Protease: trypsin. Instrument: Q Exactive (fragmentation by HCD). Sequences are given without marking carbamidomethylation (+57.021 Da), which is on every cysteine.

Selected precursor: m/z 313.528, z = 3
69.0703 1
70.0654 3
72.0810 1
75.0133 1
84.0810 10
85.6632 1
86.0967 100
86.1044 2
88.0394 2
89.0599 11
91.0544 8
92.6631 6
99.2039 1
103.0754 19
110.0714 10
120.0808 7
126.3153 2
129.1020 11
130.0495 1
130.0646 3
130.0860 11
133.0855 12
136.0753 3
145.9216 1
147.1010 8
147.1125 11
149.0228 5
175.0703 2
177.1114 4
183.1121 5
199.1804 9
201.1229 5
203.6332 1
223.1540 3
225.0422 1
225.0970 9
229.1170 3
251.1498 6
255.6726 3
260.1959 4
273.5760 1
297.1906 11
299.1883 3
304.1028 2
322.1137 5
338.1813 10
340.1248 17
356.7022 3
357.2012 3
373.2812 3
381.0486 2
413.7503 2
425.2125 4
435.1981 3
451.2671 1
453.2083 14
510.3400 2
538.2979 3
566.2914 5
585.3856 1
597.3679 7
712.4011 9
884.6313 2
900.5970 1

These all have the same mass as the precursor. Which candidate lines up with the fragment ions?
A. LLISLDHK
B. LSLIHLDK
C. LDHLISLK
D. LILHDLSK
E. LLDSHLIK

E

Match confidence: high
Matched peaks: 86.0967 is Imm-L/I | 340.1248 is internal DSH | 453.2083 is internal LDSH | 147.1125 is y1+ | 129.1020 is y1-H2O+ | 130.0860 is y1-NH3+ | 84.0810 is Imm-K-NH3 | 338.1813 is internal SHL | 110.0714 is Imm-H | 712.4011 is y6+ | 199.1804 is a2+ | 225.0970 is internal SH | 597.3679 is y5+ | 251.1498 is internal HL | 566.2914 is b5+ | 201.1229 is internal LD-CO | 322.1137 is internal DSH-H2O | 260.1959 is y2+ | 223.1540 is internal HL-CO | 299.1883 is y5++ | 255.6726 is y4++ | 373.2812 is y3+ | 356.7022 is y6++ | 229.1170 is internal LD | 538.2979 is a5+ | 510.3400 is y4+ | 88.0394 is Imm-D | 451.2671 is internal SHLI